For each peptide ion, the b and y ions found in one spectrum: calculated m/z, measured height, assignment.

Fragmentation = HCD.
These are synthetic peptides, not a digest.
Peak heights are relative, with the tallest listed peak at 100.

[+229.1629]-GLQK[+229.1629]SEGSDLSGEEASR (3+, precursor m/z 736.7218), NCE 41
175.119   100 "y1" | 287.192   90 "b1" | 680.877   73 "b9^2+" | 848.411   61 "y8" | 333.188   56 "y3" | 400.276   56 "b2" |
528.334   51 "b3" | 462.231   35 "y4" | 262.151   21 "y2" | 648.295   17 "y6" | 735.327   16 "y7" | 443.300   14 "b4^2+" |
551.337   14 "b6^2+" | 1107.491   14 "y11" | 579.848   11 "b7^2+" | 486.816   9 "b5^2+" | 623.364   8 "b8^2+" | 591.273   7 "y5" |
737.419   7 "b10^2+" | 1323.566   7 "y13" | 809.446   5 "b12^2+" | 963.438   5 "y9" | 1050.470   4 "y10" | 1236.534   4 "y12" |
780.935   3 "b11^2+" | 885.592   3 "b4"

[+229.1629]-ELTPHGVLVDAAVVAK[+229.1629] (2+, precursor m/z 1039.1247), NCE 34
573.345   100 "b3" | 1504.905   48 "y13" | 787.524   43 "y6" | 447.313   37 "y2" | 472.297   36 "b2" | 376.276   33 "y1" |
359.213   28 "b1" | 546.381   28 "y3" | 807.456   27 "b5" | 1114.703   25 "y9" | 1270.793   24 "y11" | 902.551   23 "y7" |
645.450   21 "y4" | 716.904   21 "b12^2+" | 963.546   19 "b7" | 1290.725   18 "b10" | 1001.619   16 "y8" | 681.385   15 "b11^2+" |
864.478   15 "b6" | 752.956   14 "y13^2+" | 1076.630   14 "b8"

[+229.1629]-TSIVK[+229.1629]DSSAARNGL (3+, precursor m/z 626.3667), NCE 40
775.406   100 "y8" | 551.847   69 "b6^2+" | 674.398   58 "b9^2+" | 531.334   45 "b3" | 638.879   41 "b8^2+" | 331.218   30 "b1" |
630.402   29 "b4" | 418.250   28 "b2" | 709.916   28 "b10^2+" | 673.883   24 "y11^2+" | 773.941   18 "y13^2+" | 890.433   18 "y9" |
595.363   16 "b7^2+" | 494.334   13 "b5^2+" | 624.349   13 "y10^2+" | 688.374   12 "y7" | 530.305   11 "y5" | 189.123   10 "y2" |
601.342   10 "y6" | 132.102   9 "y1" | 730.425   9 "y12^2+" | 1247.691   6 "y10" | 303.166   5 "y3" | 459.267   4 "y4" |
1346.759   4 "y11"